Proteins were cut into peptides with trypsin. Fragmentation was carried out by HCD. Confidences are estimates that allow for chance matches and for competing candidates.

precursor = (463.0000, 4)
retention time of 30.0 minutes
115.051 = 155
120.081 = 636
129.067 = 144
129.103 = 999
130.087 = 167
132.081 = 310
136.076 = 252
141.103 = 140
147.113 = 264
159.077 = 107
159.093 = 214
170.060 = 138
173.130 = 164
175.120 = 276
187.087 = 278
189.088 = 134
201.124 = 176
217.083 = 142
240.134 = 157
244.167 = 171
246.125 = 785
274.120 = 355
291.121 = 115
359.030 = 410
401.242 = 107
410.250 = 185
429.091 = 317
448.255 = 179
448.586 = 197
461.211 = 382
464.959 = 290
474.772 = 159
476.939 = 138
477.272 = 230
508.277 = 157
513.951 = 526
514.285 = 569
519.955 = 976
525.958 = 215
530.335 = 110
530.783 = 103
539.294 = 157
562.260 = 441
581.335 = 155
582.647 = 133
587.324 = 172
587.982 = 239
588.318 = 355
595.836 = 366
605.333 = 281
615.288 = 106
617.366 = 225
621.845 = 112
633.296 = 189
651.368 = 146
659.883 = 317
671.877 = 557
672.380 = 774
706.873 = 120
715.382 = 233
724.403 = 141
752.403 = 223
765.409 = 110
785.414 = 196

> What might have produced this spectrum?
SWEQKLEEMRKKEK 0.99

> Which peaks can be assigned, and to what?
129.103 = y1-H2O | 130.087 = y1-NH3 | 147.113 = y1 | 159.093 = immonium W | 246.125 = a2 | 274.120 = b2 | 401.242 = y6-H2O 2+ | 410.250 = y6 2+ | 474.772 = y7 2+ | 525.958 = y12 3+ | 530.783 = y8-NH3 2+ | 539.294 = y8 2+ | 587.324 = y9-NH3 2+ | 587.982 = y13 3+ | 588.318 = y13 3+ isotope | 595.836 = y9 2+ | 651.368 = y10-NH3 2+ | 659.883 = y10 2+